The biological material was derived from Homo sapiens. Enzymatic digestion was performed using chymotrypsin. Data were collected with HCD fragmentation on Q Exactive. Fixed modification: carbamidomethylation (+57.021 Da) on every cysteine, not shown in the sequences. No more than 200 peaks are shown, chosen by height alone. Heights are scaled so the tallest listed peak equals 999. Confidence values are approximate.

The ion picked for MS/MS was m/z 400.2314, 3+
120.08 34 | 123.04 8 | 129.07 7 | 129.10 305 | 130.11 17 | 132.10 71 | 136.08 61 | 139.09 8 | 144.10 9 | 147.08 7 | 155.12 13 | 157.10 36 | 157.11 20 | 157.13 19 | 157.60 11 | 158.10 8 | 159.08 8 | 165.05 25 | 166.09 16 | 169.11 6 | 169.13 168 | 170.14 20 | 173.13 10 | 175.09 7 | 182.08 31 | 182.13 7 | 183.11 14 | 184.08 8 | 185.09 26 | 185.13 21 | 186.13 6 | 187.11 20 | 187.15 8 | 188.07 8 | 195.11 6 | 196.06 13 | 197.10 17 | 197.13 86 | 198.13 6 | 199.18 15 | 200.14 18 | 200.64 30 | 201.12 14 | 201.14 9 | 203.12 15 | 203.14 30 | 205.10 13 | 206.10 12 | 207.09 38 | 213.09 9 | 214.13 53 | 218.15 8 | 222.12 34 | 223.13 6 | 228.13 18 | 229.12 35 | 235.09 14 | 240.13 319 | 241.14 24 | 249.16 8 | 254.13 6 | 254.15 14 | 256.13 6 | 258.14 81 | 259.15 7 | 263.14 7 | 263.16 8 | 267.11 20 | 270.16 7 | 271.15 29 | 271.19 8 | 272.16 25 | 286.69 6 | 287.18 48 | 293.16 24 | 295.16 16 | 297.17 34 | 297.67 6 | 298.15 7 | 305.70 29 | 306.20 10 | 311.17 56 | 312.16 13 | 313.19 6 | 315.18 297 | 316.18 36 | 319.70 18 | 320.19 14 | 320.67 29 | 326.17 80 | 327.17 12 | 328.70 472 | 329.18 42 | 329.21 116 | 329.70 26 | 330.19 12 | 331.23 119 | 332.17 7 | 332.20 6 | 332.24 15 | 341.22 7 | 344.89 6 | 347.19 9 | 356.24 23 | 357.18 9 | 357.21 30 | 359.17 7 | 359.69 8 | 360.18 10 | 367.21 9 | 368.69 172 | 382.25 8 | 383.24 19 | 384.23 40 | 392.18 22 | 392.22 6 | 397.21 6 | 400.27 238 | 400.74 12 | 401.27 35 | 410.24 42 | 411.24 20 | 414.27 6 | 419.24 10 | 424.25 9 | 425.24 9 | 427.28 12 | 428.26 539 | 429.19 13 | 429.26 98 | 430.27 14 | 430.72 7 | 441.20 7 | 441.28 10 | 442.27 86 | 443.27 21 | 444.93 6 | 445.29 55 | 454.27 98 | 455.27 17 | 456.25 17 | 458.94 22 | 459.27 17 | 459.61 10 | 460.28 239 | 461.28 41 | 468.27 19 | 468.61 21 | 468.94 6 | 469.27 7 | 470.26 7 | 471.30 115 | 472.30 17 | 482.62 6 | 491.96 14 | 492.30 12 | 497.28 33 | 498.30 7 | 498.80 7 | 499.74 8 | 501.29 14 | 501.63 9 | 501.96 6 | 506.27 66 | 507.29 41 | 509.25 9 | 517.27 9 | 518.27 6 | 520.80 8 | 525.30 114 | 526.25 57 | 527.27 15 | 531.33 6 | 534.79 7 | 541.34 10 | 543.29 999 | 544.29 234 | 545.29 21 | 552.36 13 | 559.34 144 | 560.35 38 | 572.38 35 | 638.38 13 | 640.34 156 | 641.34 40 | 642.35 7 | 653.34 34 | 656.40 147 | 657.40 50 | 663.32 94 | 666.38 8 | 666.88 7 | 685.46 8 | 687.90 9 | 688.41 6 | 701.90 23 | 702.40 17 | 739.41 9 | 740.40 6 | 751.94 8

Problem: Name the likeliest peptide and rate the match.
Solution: RGTLDPVEKAL, 99%

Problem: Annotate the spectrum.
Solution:
| m/z | ion |
|---|---|
| 132.10 | y1 |
| 203.14 | y2 |
| 331.23 | y3 |
| 460.28 | y4 |
| 559.34 | y5 |
| 656.40 | y6 |
| 328.70 | y6²⁺ |
| 214.13 | b2 |
| 315.18 | b3 |
| 428.26 | b4 |
| 543.29 | b5 |
| 640.34 | b6 |
| 320.67 | b6²⁺ |
| 739.41 | b7 |
| 185.13 | y2-H2O |
| 442.27 | y4-H2O |
| 541.34 | y5-H2O |
| 638.38 | y6-H2O |
| 319.70 | y6-H2O²⁺ |
| 197.10 | b2-NH3 |
| 297.17 | b3-H2O |
| 298.15 | b3-NH3 |
| 411.24 | b4-NH3 |
| 186.13 | a2 |
| 287.18 | a3 |
| 400.27 | a4 |
| 159.08 | internal-GT |
| 169.13 | internal-PV-CO |
| 185.09 | internal-DP-CO |
| 197.13 | internal-PV |
| 200.14 | internal-KA |
| 201.12 | internal-LD-CO |
| 213.09 | internal-DP |
| 229.12 | internal-LD |
| 240.13 | internal-EK-H2O |
| 254.15 | internal-GTL-H2O |
| 258.14 | internal-EK |
| 272.16 | internal-GTL |
| 312.16 | internal-DPV |
| 326.17 | internal-LDP |
| 357.21 | internal-VEK |
| 441.20 | internal-DPVE |
| 454.27 | internal-PVEK |
| 525.30 | internal-PVEKA |
| 170.14 | internal-PV-CO 13C |
| 198.13 | internal-PV 13C |
| 241.14 | internal-EK-H2O 13C |
| 259.15 | internal-EK 13C |
| 316.18 | b3 13C |
| 327.17 | internal-LDP 13C |
| 332.24 | y3 13C |
| 401.27 | a4 13C |
| 429.26 | b4 13C |
| 430.27 | b4 13C2 |
| 443.27 | y4-H2O 13C |
| 455.27 | internal-PVEK 13C |
| 461.28 | y4 13C |
| 544.29 | b5 13C |
| 545.29 | b5 13C2 |
| 560.35 | y5 13C |
| 641.34 | b6 13C |
| 642.35 | b6 13C2 |
| 657.40 | y6 13C |

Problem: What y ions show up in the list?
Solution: y1, y2, y3, y4, y5 and y6.

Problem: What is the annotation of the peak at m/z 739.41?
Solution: Ion b7 is the peak at m/z 739.41: the first 7 residues (RGTLDPV), charge 1+.

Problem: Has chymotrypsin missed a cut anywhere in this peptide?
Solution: Cleavage was missed after L4, for a total of 1.

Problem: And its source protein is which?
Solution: Heat shock cognate 71 kDa protein (HSPA8, P11142), residues 311 to 321.